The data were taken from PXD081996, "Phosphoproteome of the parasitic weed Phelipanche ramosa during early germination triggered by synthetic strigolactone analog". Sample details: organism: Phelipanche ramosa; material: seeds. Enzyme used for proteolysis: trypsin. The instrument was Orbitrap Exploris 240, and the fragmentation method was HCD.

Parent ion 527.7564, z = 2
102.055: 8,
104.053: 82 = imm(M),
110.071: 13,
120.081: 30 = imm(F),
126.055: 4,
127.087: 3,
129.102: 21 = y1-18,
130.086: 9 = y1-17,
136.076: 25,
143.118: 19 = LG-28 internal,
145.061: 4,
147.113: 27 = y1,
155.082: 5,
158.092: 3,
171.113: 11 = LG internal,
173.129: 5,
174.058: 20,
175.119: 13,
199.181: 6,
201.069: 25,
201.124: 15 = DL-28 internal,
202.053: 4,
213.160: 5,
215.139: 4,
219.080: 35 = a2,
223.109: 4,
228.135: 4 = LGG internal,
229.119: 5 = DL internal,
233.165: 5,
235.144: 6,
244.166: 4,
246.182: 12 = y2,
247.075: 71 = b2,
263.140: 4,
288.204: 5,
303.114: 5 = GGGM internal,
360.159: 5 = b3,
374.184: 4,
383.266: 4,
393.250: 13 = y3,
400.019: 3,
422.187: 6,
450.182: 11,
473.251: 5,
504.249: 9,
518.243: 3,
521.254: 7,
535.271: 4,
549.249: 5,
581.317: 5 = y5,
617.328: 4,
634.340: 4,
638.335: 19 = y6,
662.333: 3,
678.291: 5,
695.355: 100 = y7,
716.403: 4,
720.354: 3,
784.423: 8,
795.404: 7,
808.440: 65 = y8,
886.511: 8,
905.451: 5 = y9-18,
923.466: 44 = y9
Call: MDLGGGMFVK (firm, 99%)
Theoretical neutral mass: 1053.4987 Da
Precursor error: -0.5 ppm
Intensity explained: 68%
Backbone bonds with an ion: 8 of 9
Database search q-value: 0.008
Precursor neutral mass: 1053.498 Da
Order not fixed by the main ion series: G6-M7